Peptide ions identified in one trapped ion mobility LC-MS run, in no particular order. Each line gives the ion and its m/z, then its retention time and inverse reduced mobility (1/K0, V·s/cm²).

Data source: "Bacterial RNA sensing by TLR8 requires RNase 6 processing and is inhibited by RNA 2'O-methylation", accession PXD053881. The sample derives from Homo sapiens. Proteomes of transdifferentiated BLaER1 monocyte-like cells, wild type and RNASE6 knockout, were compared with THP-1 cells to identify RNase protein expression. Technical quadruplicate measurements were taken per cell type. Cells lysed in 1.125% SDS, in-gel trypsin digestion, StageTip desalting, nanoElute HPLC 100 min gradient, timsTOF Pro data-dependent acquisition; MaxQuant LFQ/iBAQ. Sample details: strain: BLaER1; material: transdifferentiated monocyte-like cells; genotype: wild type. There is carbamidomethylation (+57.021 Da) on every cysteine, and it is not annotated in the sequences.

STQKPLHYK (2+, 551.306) RT 2.9 min; 1/K0 = 0.857
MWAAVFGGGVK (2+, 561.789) RT 65.1 min; 1/K0 = 0.876
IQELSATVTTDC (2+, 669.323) RT 44.7 min; 1/K0 = 0.949
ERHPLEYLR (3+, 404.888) RT 17.1 min; 1/K0 = 0.759
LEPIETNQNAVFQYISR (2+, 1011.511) RT 75.9 min; 1/K0 = 1.168
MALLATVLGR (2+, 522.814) RT 75.6 min; 1/K0 = 0.846
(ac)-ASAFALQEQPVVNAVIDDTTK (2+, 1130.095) RT 85.0 min; 1/K0 = 1.293
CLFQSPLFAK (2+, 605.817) RT 71.2 min; 1/K0 = 0.929
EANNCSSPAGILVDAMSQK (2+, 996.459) RT 74.5 min; 1/K0 = 1.144
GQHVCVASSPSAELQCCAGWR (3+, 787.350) RT 47.1 min; 1/K0 = 0.900
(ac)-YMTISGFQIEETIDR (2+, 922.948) RT 88.2 min; 1/K0 = 1.117
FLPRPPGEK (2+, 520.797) RT 19.2 min; 1/K0 = 0.870
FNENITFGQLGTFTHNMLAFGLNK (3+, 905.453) RT 90.4 min; 1/K0 = 1.005
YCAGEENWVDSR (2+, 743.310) RT 33.8 min; 1/K0 = 0.979
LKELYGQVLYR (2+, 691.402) RT 43.0 min; 1/K0 = 1.012
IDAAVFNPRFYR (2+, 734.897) RT 54.5 min; 1/K0 = 1.005
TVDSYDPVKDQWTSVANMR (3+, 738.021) RT 63.9 min; 1/K0 = 0.893
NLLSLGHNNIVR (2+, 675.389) RT 45.8 min; 1/K0 = 1.009
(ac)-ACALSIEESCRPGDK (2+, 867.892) RT 30.8 min; 1/K0 = 1.103
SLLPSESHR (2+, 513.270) RT 13.1 min; 1/K0 = 0.861
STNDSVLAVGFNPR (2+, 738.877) RT 56.2 min; 1/K0 = 0.991
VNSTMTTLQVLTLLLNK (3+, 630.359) RT 93.5 min; 1/K0 = 0.887
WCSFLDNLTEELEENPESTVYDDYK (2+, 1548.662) RT 91.5 min; 1/K0 = 1.438
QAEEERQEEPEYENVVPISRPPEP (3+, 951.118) RT 58.4 min; 1/K0 = 0.988
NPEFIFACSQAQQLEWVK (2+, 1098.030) RT 82.6 min; 1/K0 = 1.318
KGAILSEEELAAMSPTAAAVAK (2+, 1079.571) RT 67.6 min; 1/K0 = 1.258
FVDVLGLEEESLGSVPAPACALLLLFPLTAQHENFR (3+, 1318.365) RT 95.3 min; 1/K0 = 1.174
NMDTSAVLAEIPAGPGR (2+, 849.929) RT 70.8 min; 1/K0 = 1.055
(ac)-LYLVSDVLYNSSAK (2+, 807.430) RT 88.0 min; 1/K0 = 1.103
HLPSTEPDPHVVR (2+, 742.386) RT 17.1 min; 1/K0 = 1.001
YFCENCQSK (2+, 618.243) RT 9.8 min; 1/K0 = 0.907
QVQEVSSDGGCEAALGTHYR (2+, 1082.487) RT 28.8 min; 1/K0 = 1.190
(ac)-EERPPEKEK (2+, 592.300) RT 6.3 min; 1/K0 = 0.914
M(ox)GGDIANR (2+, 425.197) RT 5.5 min; 1/K0 = 0.750
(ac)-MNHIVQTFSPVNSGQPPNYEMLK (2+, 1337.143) RT 82.8 min; 1/K0 = 1.372
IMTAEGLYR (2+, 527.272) RT 35.5 min; 1/K0 = 0.866
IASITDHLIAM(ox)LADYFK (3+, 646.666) RT 92.0 min; 1/K0 = 0.860
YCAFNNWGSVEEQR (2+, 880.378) RT 54.3 min; 1/K0 = 1.073
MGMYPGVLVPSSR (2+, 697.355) RT 63.5 min; 1/K0 = 0.978
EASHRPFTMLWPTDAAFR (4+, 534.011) RT 71.3 min; 1/K0 = 0.826
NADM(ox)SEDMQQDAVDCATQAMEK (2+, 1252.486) RT 60.9 min; 1/K0 = 1.288
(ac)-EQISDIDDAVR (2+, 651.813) RT 51.3 min; 1/K0 = 0.942
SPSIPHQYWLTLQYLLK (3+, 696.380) RT 87.5 min; 1/K0 = 0.879
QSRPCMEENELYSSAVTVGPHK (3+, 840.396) RT 43.1 min; 1/K0 = 1.042
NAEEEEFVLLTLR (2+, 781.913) RT 82.1 min; 1/K0 = 1.043
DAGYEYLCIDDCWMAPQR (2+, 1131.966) RT 82.9 min; 1/K0 = 1.216
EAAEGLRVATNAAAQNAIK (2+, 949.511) RT 69.8 min; 1/K0 = 1.232
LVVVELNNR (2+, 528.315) RT 39.8 min; 1/K0 = 0.870
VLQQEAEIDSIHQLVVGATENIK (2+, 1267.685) RT 95.3 min; 1/K0 = 1.538